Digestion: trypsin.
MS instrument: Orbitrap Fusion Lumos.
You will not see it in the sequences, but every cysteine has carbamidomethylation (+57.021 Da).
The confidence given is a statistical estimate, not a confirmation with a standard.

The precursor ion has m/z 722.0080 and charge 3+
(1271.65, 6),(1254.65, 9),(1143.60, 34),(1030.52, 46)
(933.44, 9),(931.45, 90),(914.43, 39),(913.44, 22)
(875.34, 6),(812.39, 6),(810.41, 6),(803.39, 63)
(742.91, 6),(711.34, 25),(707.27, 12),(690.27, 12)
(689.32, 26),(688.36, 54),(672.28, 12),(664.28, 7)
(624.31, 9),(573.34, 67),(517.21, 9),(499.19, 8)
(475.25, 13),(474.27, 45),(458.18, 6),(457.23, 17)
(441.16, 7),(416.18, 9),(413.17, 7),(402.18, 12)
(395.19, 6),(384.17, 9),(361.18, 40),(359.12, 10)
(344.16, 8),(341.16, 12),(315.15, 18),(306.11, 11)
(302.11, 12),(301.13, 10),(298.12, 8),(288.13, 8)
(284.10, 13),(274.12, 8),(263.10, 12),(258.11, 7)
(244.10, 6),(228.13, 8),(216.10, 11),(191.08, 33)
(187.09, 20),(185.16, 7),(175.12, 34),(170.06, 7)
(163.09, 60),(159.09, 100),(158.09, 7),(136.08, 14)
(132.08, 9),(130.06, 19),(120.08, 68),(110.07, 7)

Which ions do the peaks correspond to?
159.09 is W immonium | 931.45 is y8 | 120.08 is F immonium | 573.34 is y5 | 803.39 is y7 | 163.09 is a1 | 688.36 is y6 | 1030.52 is y9 | 474.27 is y4 | 361.18 is y3 | 914.43 is y8-NH3 | 1143.60 is y10 | 175.12 is y1 | 191.08 is b1 | 913.44 is y8-H2O | 315.15 is internal WQ | 457.23 is y8-H2O++ | 707.27 is b5 | 402.18 is internal WNT | 302.11 is internal DW | 306.11 is b2 | 216.10 is internal NT | 301.13 is internal WN | 359.12 is internal QDD | 384.17 is internal WNT-H2O | 517.21 is internal DWNT | 344.16 is y3-NH3 | 288.13 is internal TW | 274.12 is internal DW-CO | 228.13 is internal VQ | 158.09 is y1-NH3 | 1271.65 is y11 | 875.34 is b6-H2O

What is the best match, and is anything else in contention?
(+43.01)-FDWNTWQLVQDDVLGER (confidence 85%)

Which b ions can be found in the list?
b1, b2 and b5.

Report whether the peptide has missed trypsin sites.
Missed cleavages: none.

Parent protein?
Uncharacterized protein (CKM354_001256800, A0A9P3FM89, Cercospora kikuchii), residues 72 to 88; number of other genes with the same peptide: 1.

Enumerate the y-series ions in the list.
y1, y3, y4, y5, y6, y7, y8, y9, y10 and y11.